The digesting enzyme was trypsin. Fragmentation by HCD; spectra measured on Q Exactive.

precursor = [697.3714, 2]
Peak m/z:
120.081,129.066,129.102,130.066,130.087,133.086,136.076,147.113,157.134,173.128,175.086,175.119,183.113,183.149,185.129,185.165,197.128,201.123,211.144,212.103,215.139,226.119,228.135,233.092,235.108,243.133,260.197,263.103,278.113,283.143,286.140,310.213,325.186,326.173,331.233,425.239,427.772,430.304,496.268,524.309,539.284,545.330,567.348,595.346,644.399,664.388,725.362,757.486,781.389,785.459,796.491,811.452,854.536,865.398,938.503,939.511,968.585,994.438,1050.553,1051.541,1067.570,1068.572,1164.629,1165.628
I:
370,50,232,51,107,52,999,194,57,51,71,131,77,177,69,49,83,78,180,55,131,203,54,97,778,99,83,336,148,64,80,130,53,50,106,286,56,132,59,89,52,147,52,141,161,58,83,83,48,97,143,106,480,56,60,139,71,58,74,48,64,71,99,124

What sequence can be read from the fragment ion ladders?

The precursor ion at m/z 697.3714 carries charge 2+, so its neutral mass is 1392.728 Da.

y-ion ladder, read starting at the C-terminus, from H2O plus a proton (19.018):
y1 147.113: +128.095 = K
y2 260.197: +113.084 = L/I
y3 331.233: +71.036 = A
y4 430.304: +99.071 = V
y5 545.330: +115.026 = D
y6 644.399: +99.069 = V
y7 757.486: +113.087 = L/I
y8 854.536: +97.050 = P
y9 968.585: +114.049 = N
From the last y ion to the whole peptide (MH+): 425.15 = a gap that this step does not resolve

What the steps support is [425.15 Da]NPLVDVALK; they leave the rest open. L = Leu or Ile.

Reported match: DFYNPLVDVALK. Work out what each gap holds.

425.15 = DFY (calculated 425.159)
The peptide's calculated mass is 1392.729 Da.

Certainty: secure, 99%
Identified fragments: 120.081: immonium F; 129.102: y1-H2O+; 130.087: y1-NH3+; 136.076: immonium Y; 147.113: y1+; 157.134: int(AL-CO); 183.149: int(PL-CO); 185.129: int(AL); 211.144: int(PL); 212.103: int(NP); 235.108: a2+; 260.197: y2+; 263.103: b2+; 278.113: int(YN); 286.140: int(DVA); 310.213: int(PLV); 325.186: int(NPL); 331.233: y3+; 425.239: int(PLVD); 427.772: y8++; 430.304: y4+; 524.309: int(PLVDV); 545.330: y5+; 595.346: int(PLVDVA); 644.399: y6+; 757.486: y7+; 854.536: y8+; 968.585: y9+